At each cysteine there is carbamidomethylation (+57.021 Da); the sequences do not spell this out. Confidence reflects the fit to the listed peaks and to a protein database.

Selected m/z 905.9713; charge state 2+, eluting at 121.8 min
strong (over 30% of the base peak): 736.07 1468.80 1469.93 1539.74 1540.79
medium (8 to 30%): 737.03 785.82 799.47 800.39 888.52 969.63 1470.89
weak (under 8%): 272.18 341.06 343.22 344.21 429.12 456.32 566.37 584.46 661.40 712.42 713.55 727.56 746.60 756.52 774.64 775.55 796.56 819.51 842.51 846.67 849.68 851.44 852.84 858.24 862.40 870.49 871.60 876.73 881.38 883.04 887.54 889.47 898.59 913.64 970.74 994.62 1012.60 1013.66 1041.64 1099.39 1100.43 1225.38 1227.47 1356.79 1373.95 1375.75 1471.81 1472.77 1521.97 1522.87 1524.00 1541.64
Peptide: [Formyl]-DLDQASLAAVSQQLAPR - 80%
Peak assignments:
b15+: 1539.74
b14+ iso1: 1469.93
b14+: 1468.80
y7+: 799.47
y9+: 969.63
y7+ iso1: 800.39
b10+: 1012.60
y3+: 343.22
y6+: 712.42
y2+: 272.18
b8+: 842.51
y8+: 898.59
b10+ iso1: 1013.66
y9+ iso1: 970.74
y5+: 584.46
y4+: 456.32
b10-H2O+: 994.62
y6+ iso1: 713.55
y5-H2O+: 566.37
b12+: 1227.47

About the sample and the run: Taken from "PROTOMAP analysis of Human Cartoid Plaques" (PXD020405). The sample originates from Homo sapiens. Recorded for this sample: material: carotid atherosclerotic plaque tissue; clinical group: carotid atherosclerosis; method: SDS-PAGE in-gel tryptic digest, label-free LC-MS/MS; fraction: gel band 1. Cleaved with trypsin. Fragmentation = CID. Fragment tolerance: 0.5 m/z.